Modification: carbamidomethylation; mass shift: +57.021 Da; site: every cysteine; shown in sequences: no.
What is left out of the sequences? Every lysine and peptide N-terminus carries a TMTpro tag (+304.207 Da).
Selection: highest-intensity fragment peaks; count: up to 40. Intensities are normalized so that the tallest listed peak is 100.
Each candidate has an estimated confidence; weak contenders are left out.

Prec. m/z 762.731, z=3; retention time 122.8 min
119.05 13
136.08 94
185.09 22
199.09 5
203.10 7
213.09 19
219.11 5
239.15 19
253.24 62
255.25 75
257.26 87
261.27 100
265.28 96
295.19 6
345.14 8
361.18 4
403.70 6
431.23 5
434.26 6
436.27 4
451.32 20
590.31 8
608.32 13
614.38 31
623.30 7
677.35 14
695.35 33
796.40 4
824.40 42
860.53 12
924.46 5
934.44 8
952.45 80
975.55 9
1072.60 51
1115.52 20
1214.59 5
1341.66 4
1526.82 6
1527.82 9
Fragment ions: 136.08 Y immonium | 185.09 internal PD-CO | 213.09 internal PD | 345.14 internal SEQ | 434.26 b1+ | 451.32 y1+ | 590.31 b3-H2O+ | 608.32 b3+ | 614.38 y2+ | 677.35 b4-H2O+ | 695.35 b4+ | 796.40 a5+ | 824.40 b5+ | 924.46 a6+ | 934.44 b6-H2O+ | 952.45 b6+ | 975.55 y5+ | 1072.60 y6+ | 1115.52 b7+ | 1214.59 b8+
Match: ESSSEQYVPDVFYK [confident]
Modifications: only the fixed ones
Molecular formula: C92[13C]14H158N18[15N]4O33
Monoisotopic mass: 2285.1713 Da
Intensity explained: 48%
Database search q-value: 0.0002
Observed mass: 2285.171 Da

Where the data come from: The sample is from Cricetulus griseus. The sample: run type: fraction series; strain: CHO-K1 GS; material: cells; extract: tryptic peptides, high pH reversed-phase fraction; fraction: fraction 2. Digestion: trypsin. Spectra were acquired on timsTOF Pro.